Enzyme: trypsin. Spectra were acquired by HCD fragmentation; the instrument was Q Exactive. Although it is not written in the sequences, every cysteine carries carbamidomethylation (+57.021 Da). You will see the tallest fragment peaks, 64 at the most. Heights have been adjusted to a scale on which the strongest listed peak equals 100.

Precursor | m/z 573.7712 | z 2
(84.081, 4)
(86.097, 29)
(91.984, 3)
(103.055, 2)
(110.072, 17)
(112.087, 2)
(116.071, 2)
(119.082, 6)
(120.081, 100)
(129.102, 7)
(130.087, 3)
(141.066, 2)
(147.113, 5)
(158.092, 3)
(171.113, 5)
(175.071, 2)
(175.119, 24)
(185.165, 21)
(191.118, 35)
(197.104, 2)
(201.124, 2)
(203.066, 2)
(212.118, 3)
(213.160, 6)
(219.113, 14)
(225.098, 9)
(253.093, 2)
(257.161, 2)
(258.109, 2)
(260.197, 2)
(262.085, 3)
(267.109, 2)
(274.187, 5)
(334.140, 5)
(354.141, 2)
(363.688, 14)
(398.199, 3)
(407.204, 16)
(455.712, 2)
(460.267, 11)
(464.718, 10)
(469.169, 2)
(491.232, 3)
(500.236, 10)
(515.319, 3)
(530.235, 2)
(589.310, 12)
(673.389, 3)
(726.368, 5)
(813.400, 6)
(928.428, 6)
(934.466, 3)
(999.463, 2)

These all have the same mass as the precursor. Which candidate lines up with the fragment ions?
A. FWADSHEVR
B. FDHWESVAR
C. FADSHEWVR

C fits best. The counts of b and y ions that match are 6 for A, 3 for B and 14 for C.

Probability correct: 0.99
Peak identities:
Imm-H: 110.07
Imm-R-NH3: 112.09
Imm-F: 120.08
y1-NH3: 158.09
DS-CO internal: 175.07
y1: 175.12
a2: 191.12
SH-CO internal: 197.10
DS internal: 203.07
b2: 219.11
SH internal: 225.10
y2-NH3: 257.16
HE internal: 267.11
y2: 274.19
b3: 334.14
SHE internal: 354.14
y5++: 363.69
y6-H2O++: 398.20
y6++: 407.20
y7-H2O++: 455.71
y3: 460.27
y7++: 464.72
DSHE internal: 469.17
y8-H2O++: 491.23
y8++: 500.24
y4: 589.31
y5: 726.37
y6: 813.40
y7: 928.43
y8: 999.46